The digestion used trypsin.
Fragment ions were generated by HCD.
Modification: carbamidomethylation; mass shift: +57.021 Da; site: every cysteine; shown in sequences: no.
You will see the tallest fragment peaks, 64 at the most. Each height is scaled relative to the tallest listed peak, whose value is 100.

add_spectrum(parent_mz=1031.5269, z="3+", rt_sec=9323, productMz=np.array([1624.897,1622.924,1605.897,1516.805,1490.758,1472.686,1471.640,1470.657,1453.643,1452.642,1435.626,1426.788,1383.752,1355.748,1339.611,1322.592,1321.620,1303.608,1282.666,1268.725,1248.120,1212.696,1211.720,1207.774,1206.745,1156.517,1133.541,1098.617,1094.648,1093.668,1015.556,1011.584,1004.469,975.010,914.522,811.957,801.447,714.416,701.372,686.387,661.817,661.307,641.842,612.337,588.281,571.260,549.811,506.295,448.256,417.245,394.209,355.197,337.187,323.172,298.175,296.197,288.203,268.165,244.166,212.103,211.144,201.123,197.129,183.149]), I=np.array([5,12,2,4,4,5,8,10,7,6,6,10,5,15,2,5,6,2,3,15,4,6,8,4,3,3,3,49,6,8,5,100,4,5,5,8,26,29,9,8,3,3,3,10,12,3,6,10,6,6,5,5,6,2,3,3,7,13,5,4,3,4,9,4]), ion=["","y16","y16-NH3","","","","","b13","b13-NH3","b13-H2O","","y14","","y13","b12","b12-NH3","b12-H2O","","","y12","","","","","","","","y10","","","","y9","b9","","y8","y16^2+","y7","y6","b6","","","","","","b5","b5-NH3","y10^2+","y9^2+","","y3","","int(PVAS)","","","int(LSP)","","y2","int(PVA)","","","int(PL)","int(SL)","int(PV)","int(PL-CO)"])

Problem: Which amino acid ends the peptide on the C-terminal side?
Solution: Arginine (R).

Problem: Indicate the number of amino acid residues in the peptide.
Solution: Its length is 29 residues.

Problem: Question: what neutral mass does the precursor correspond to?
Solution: Neutral mass = 3 × (m/z − 1.00728) = 3091.559 Da.

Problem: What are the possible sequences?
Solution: LNCSLLSSESTFMPVASGLSPLSPTVELR
P(correct): 99%
Alternatives: -